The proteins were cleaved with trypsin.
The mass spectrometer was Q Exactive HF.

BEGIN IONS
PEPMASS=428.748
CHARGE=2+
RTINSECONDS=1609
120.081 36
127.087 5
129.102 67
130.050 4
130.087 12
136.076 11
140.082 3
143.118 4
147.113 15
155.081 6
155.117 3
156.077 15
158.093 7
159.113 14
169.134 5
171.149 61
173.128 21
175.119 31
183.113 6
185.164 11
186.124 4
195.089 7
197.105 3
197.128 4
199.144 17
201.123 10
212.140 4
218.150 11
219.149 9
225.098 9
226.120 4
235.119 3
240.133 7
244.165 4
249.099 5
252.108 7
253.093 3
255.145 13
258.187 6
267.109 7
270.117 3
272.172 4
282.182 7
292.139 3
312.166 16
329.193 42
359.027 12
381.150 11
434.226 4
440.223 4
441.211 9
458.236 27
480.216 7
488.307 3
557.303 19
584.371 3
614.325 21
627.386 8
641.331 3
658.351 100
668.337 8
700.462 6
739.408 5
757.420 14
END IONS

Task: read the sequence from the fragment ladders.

The precursor ion at m/z 428.748 carries charge 2+, so its neutral mass is 855.481 Da.

Series: y; read from: C-terminus; start: water plus a proton (19.018):
y1 175.119: +156.101 = R
y2 272.172: +97.053 = P
y3 329.193: +57.021 = G
y4 458.236: +129.043 = E
y5 557.303: +99.067 = V
y6 658.351: +101.048 = T
y7 757.420: +99.069 = V
The gap from the last y ion to the whole peptide (MH+) is 99.07, which corresponds to V

Spectrum assigned to VVTVEGPR (calc. 855.481 Da).

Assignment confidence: secure
Fragment matches: 127.087 internal-GP-28; 155.081 internal-GP; 158.093 y1-17; 171.149 a2; 173.128 internal-VT-28; 175.119 y1; 183.113 internal-VT-18; 199.144 b2; 201.123 internal-VT; 255.145 y2-17; 272.172 y2; 282.182 b3-18; 312.166 y3-17; 329.193 y3; 440.223 y4-18; 441.211 y4-17; 458.236 y4; 557.303 y5; 641.331 y6-17; 658.351 y6; 739.408 y7-18; 757.420 y7